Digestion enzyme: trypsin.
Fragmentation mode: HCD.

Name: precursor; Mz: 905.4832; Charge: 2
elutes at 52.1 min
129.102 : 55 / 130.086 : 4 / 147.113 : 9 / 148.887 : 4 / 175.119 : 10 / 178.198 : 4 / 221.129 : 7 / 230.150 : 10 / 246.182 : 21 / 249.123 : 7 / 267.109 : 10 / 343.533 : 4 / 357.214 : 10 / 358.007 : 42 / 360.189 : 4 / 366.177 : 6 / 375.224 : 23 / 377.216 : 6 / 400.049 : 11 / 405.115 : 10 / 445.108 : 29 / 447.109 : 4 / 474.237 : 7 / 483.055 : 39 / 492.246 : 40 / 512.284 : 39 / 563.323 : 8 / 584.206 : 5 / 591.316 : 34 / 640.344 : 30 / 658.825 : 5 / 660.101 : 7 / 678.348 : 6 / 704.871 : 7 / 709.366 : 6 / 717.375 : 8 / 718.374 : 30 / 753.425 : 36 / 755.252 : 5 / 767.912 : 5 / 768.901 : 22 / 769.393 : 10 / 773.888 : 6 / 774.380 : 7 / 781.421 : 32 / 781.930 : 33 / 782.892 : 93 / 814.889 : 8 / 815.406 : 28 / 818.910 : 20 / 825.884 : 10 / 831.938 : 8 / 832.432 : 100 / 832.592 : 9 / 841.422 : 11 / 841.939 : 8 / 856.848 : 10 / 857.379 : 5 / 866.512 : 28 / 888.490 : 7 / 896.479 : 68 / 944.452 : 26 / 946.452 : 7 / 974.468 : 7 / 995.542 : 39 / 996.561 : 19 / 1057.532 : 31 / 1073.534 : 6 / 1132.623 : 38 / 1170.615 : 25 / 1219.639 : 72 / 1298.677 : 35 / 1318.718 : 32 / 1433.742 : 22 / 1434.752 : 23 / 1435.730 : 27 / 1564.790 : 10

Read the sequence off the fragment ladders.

The 2+ precursor at m/z 905.4832 corresponds to a neutral mass of 1808.952 Da.

The y ladder begins at 19.018 (water plus a proton) and is read from the C-terminus:
y1 147.113: +128.095 = K
y2 246.182: +99.069 = V
y3 375.224: +129.042 = E
y4 512.284: +137.060 = H
y5 640.344: +128.060 = Q
y6 753.425: +113.081 = L/I
y7 866.512: +113.087 = L/I
y8 995.542: +129.030 = E
y10 1219.639: +224.097 = perhaps H + S (order unknown)
y11 1318.718: +99.079 = V
y12 1433.742: +115.024 = D
Between the last y ion and the whole peptide (MH+): 376.22 = an open gap

Stepping through the b ions from the N-terminus, beginning from a proton (1.007):
b2 249.123: +248.116 = perhaps F + T (order unknown)
b3 377.216: +128.093 = K
b4 492.246: +115.030 = D
b5 591.316: +99.070 = V
b6 678.348: +87.032 = S
b7 815.406: +137.058 = H
b8 944.452: +129.046 = E
b9 1057.532: +113.080 = L/I
b10 1170.615: +113.083 = L/I
b11 1298.677: +128.062 = Q
b12 1435.730: +137.053 = H
b13 1564.790: +129.060 = E
From: last b ion; to: whole peptide (MH+ - H2O); difference: 227.16 = perhaps K + V (order unknown)

Putting the steps together: (248.116 Da)KDVSHELLQHEVK. This is not a full sequence. Any L could be I.

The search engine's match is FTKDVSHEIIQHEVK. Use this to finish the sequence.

FT accounts for the 248.116 gap (calc. 248.116).
Its calculated mass is 1808.942 Da, and the precursor gives 1808.952.

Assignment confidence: 99%
Matched peaks: 832.432 [b14^2], 782.892 [b13^2], 1219.639 [y10], 896.479 [prec-H2O^2], 129.102 [y1-H2O], 492.246 [b4], 995.542 [y8], 512.284 [y4], 1132.623 [y9], 753.425 [y6], 1298.677 [b11], 591.316 [b5], 781.930 [y13^2 M+1], 1318.718 [y11], 781.421 [y13^2], 1057.532 [b9], 640.344 [y5], 718.374 [b12^2], 815.406 [b7], 866.512 [y7], 1435.730 [b12], 944.452 [b8], 1170.615 [b10], 1434.752 [y12 M+1], 375.224 [y3], 1433.742 [y12], 246.182 [y2], 1564.790 [b13], 357.214 [y3-H2O], 267.109 [int. HE], 230.150 [int. TK], 147.113 [y1], 717.375 [y12^2], 831.938 [y14^2], 563.323 [a5], 474.237 [b4-H2O], 774.380 [b13-NH3^2], 221.129 [a2], 249.123 [b2], 773.888 [b13-H2O^2], 377.216 [b3], 678.348 [b6], 366.177 [int. HEV], 709.366 [b12-H2O^2], 360.189 [b3-NH3], 130.086 [y1-NH3]